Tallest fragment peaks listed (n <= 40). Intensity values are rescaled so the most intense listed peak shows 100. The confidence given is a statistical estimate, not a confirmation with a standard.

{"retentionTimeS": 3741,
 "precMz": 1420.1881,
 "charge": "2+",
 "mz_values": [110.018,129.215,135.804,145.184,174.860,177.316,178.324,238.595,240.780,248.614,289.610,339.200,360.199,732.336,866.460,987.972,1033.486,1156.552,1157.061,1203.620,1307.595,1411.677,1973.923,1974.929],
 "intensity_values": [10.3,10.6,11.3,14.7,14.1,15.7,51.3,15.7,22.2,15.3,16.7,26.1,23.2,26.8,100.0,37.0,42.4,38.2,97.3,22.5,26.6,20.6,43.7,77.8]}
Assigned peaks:
- 339.200: int. PLQ
- 360.199: y3
- 732.336: y6
- 866.460: b8
- 1033.486: y9
- 1156.552: y23(2+)
- 1157.061: y23(2+) iso1
- 1203.620: y11
- 1411.677: precursor-NH3(2+)
- 1973.923: y20
- 1974.929: y20 iso1
Suggested sequence: LLGDEPLQPGATSNAGDAVTTVEQDGQR, 0.60

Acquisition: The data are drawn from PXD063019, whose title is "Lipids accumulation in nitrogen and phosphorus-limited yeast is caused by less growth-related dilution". Species in the dataset: Yarrowia lipolytica and Rhodotorula toruloides. The sample: strain: IFO0880; material: cells; method: label-free data-dependent acquisition, Orbitrap Fusion Lumos. The proteins were cleaved with trypsin. MS/MS fragmentation: HCD.